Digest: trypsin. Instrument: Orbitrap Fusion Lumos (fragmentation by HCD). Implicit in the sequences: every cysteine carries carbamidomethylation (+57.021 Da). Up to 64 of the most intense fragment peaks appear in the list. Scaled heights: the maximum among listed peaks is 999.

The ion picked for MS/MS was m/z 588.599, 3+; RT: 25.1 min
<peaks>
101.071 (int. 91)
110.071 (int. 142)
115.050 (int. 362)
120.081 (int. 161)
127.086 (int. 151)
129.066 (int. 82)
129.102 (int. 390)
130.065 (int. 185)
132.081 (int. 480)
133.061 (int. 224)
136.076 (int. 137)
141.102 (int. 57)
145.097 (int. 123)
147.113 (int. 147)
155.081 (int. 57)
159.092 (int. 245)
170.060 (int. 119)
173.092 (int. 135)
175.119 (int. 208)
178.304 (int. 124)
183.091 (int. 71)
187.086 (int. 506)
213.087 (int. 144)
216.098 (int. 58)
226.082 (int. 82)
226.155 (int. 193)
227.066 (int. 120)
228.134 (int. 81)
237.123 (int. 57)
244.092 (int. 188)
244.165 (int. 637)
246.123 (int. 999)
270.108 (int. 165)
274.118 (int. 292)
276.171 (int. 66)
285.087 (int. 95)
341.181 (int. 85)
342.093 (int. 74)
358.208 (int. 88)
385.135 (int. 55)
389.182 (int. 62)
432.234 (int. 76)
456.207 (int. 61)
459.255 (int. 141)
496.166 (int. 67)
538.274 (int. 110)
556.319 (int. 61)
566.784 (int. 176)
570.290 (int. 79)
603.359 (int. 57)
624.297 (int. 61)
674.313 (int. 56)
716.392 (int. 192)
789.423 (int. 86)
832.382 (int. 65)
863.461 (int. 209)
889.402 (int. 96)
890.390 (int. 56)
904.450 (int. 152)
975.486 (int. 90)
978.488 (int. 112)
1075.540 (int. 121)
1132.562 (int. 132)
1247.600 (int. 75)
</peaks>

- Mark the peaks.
  246.12 a2
244.17 y2
129.10 y1-H2O
274.12 b2
159.09 imm W
863.46 y7
226.16 y2-H2O
716.39 y6
244.09 internal DQ
566.78 y10^2
270.11 internal DGP
120.08 imm F
127.09 internal GP-CO
147.11 y1
213.09 internal PD
459.26 y4
1132.56 y10
1075.54 y9
978.49 y8
538.27 y9^2
101.07 imm Q
358.21 y3
341.18 y3-NH3
570.29 y5-H2O
432.23 y7^2
1247.60 y11
276.17 internal FK
624.30 y11^2
216.10 internal TN
155.08 internal GP
385.14 internal DGPD

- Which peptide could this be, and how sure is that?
  SWDQDGPDFKETNPK, 99%

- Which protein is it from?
  C-type lectin (SpCTL, A0A181C4W2), residues 49 to 63 (shared; other genes: 1).

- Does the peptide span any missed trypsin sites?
  The sequence shows 1: after K10.

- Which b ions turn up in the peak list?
  b2.

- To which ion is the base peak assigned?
  That peak, m/z 246.123, is a2: the first 2 residues (SW), charge 1+, minus CO.